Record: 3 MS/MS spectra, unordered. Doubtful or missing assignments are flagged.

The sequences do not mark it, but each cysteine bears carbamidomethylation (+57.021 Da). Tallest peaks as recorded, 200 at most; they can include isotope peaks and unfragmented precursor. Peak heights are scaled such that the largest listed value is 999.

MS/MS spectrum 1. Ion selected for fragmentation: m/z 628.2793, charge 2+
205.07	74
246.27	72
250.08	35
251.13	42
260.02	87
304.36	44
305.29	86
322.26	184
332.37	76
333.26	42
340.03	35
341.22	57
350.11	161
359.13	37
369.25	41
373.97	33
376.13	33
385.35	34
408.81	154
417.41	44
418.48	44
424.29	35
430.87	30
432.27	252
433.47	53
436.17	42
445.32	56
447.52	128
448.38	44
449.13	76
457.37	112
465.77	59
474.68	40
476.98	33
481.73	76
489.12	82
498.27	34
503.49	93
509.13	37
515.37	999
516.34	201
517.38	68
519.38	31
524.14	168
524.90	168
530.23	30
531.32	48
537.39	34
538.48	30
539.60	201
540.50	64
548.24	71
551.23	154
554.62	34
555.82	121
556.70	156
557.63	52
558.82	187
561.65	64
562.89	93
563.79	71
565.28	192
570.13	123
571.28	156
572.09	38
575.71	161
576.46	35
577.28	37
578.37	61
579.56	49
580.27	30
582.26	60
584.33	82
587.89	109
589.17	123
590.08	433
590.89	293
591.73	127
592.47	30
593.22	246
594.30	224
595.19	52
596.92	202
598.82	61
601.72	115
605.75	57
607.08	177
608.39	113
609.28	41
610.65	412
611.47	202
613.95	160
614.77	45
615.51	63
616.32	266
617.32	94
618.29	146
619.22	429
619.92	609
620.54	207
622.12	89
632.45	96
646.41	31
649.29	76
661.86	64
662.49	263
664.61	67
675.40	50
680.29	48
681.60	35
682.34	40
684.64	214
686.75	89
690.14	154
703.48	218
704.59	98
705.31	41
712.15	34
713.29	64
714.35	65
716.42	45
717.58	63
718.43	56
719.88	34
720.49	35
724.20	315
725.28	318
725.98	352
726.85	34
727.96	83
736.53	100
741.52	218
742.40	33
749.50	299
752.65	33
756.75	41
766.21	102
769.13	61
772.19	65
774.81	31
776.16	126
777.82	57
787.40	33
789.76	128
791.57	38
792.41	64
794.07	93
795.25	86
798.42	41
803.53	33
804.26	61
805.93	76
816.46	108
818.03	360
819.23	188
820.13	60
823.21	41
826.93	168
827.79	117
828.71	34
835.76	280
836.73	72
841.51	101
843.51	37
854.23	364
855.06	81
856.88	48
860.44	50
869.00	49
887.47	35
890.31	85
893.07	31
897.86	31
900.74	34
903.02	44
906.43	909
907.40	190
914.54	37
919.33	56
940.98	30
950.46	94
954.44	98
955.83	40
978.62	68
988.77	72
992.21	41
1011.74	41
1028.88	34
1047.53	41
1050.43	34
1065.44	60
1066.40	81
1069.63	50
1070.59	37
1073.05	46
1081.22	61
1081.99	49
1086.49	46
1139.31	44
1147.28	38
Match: WYDEFPGWR
Estimated confidence: leaning, 80%
What each peak is: 322.26 a2+ | 350.11 b2+ | 515.37 y4+ | 516.34 y4+ M+1 | 619.22 p-H2O++ | 662.49 y5+ | 741.52 b5+ | 742.40 b5+ M+1 | 906.43 y7+ | 907.40 y7+ M+1 | 1069.63 y8+ | 1070.59 y8+ M+1

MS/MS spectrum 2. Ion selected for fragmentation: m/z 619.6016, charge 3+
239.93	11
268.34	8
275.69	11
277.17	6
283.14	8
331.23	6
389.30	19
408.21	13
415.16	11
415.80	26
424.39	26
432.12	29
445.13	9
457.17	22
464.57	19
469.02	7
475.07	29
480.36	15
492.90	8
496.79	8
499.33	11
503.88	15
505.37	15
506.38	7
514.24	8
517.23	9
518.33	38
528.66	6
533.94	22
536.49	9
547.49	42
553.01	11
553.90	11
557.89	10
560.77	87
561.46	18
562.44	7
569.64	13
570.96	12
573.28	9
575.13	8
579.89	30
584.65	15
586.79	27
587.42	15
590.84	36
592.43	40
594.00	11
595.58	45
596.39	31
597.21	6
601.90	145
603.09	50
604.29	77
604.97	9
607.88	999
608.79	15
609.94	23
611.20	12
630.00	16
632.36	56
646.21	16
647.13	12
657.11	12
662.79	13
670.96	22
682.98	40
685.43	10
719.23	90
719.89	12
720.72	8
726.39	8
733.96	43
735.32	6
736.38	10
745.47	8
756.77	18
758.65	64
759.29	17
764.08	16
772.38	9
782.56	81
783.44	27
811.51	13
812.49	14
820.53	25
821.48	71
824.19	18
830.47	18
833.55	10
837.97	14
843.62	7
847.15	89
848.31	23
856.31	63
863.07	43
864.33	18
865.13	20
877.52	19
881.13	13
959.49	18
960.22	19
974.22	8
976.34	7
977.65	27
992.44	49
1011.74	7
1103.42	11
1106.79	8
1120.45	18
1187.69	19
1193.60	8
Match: ESEM(+15.99)KMEEQSDQLEK
Estimated confidence: fairly confident, 95%
Mods: oxidation on M4
Precursor error: +0.8 ppm
Share of listed intensity explained: 13%
Order taken from the database: E1-M4, K5-E8, Q12-K15
What each peak is: 424.39 y7++ | 432.12 b7-H2O++ | 475.07 b4-H2O+ | 560.77 b9-H2O++ | 632.36 y5+ | 670.96 b11++ | 682.98 y11++ | 719.23 y6+ | 782.56 b13-H2O++

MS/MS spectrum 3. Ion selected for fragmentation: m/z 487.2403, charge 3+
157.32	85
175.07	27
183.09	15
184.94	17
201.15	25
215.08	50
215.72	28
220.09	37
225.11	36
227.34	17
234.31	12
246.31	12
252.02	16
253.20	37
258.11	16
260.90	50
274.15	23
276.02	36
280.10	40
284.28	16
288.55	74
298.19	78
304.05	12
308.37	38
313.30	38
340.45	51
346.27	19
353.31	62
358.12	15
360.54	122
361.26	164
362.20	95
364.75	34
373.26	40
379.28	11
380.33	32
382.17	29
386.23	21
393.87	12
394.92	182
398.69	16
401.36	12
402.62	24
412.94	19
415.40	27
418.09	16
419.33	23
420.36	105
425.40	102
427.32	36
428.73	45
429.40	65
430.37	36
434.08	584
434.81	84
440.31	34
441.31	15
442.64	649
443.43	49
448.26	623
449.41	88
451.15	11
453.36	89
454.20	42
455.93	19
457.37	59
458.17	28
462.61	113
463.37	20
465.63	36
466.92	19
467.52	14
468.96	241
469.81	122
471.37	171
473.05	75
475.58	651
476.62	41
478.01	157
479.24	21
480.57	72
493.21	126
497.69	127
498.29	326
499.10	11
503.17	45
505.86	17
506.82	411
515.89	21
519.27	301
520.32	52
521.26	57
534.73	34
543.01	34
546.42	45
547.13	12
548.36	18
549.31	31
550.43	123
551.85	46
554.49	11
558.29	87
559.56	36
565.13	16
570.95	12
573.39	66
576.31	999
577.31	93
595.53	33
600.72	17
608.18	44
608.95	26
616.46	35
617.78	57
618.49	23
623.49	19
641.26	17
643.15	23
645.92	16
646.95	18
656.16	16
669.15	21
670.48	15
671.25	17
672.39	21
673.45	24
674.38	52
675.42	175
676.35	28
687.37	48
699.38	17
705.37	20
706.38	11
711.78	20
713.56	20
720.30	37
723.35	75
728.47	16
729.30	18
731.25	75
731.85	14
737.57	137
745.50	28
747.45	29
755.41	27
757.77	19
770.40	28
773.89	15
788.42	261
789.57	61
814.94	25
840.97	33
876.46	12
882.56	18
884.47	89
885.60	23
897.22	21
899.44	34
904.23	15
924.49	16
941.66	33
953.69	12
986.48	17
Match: GIHEWNFGASSVR
Estimated confidence: confident, 99%
Mods: none
Precursor error: -0.9 ppm
Share of listed intensity explained: 36%
Source protein: Mitogen-activated protein kinase kinase kinase 5 (Map3k5, O35099)
Species: Mus musculus
Order taken from the database: G1-N6
What each peak is: 175.07 y1+ | 274.15 y2+ | 361.26 y3+ | 442.64 b7++ | 448.26 y4+ | 449.41 y4+ M+1 | 471.37 b8++ | 497.69 b9-H2O++ | 506.82 b9++ | 519.27 y5+ | 520.32 y5+ M+1 | 550.43 b10++ | 558.29 y6-H2O+ | 576.31 y6+ | 577.31 y6+ M+1 | 723.35 y7+ | 884.47 b7+ | 885.60 b7+ M+1

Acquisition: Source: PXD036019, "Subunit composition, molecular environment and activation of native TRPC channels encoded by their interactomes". The study's record names Mus musculus and Rattus norvegicus. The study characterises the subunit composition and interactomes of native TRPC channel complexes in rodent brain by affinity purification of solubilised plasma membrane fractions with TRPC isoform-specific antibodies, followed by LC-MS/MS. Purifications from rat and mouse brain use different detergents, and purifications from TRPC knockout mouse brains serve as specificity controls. Enzyme used for proteolysis: trypsin. Fragment masses are of low resolution, good to about 0.5 m/z.